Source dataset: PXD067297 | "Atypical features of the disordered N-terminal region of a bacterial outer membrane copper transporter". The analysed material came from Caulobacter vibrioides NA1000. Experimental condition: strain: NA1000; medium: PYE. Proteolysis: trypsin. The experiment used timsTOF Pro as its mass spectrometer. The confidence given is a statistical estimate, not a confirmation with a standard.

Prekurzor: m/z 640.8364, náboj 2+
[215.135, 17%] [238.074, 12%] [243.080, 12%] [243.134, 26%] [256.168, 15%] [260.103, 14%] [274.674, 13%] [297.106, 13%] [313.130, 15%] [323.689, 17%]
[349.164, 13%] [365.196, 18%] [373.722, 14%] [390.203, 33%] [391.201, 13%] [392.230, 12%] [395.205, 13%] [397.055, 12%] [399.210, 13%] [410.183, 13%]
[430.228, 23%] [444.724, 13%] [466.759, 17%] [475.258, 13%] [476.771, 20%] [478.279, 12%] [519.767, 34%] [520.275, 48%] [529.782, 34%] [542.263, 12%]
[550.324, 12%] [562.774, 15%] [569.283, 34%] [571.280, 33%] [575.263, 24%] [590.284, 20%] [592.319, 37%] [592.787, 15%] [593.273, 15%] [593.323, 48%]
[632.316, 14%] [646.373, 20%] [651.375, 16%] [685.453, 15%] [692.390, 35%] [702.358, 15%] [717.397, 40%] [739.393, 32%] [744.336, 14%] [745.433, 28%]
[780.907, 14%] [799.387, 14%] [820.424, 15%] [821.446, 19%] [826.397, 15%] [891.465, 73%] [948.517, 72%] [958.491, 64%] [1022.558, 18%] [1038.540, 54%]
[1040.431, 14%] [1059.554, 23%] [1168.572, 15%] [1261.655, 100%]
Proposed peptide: LEFAEVNLW[Trp->Kynurenin]R (0.90)
Mods: oxidation to kynurenine on W9
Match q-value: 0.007
Source protein: Large ribosomal subunit protein uL15 (rplO, B8H4F3)
Position in protein: 72-81
Protein's organism: Caulobacter vibrioides
Measured neutral mass: 1279.658 Da
Ions assigned: {"y2+": 365.196, "y3+": 478.279, "y4+": 592.319, "y6+": 820.424, "y7+": 891.465, "y8+": 1038.540, "y8++": 519.767, "b2+": 243.134, "b3+": 390.203, "b5+": 590.284, "prec-NH3++": 632.316}